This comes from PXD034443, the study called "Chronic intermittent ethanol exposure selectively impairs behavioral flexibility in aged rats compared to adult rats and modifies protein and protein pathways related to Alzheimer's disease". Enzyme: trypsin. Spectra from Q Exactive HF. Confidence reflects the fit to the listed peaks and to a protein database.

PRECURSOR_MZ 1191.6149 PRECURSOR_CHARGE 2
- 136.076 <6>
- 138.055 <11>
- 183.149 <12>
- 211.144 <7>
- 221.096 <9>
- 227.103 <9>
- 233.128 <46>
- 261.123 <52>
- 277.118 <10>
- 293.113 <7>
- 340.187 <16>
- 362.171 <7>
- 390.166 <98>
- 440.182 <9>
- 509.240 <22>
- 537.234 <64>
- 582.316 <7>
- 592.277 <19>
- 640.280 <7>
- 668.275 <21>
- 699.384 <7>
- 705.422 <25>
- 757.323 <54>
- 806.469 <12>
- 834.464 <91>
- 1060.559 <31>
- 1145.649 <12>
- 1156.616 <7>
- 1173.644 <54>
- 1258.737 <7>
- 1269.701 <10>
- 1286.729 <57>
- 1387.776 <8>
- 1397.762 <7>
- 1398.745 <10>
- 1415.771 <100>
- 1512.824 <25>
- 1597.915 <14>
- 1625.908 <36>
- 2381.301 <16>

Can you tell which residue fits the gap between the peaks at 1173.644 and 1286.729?
Gap 113.085: leucine or isoleucine (L/I), residue mass 113.084.

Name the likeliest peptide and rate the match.
1. TNGK[TMTpro]EPELLEPIPYEFMA (near certain, 99%)

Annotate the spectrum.
136.076: immonium Y, 183.149: int PI-CO, 211.144: int PI, 221.096: y2+, 227.103: int EP, 233.128: int PY-CO, 261.123: int PY, 277.118: int EF, 293.113: int YE, 340.187: int PEL, 390.166: int PYE, 440.182: int YEF, 537.234: int PYEF, 582.316: int PELLE, 668.275: int PYEFM, 699.384: b10-H2O++, 705.422: b4+, 757.323: y6+, 806.469: a5+, 834.464: b5+, 1060.559: b7+, 1145.649: a8+, 1156.616: b8-NH3+, 1173.644: b8+, 1258.737: a9+, 1269.701: b9-NH3+, 1286.729: b9+, 1387.776: a10+, 1397.762: b10-H2O+, 1398.745: b10-NH3+, 1415.771: b10+, 1512.824: b11+, 1597.915: a12+, 1625.908: b12+

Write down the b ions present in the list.
b4, b5, b7, b8, b9, b10, b11 and b12.

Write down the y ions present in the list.
y2 and y6.

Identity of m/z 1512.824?
m/z 1512.824 is due to b11+, that is, the first 11 residues (TNGKEPELLEP), charge 1+.

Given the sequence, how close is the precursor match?
Using the theoretical m/z of 1191.6147, one obtains an error of +0.1 ppm.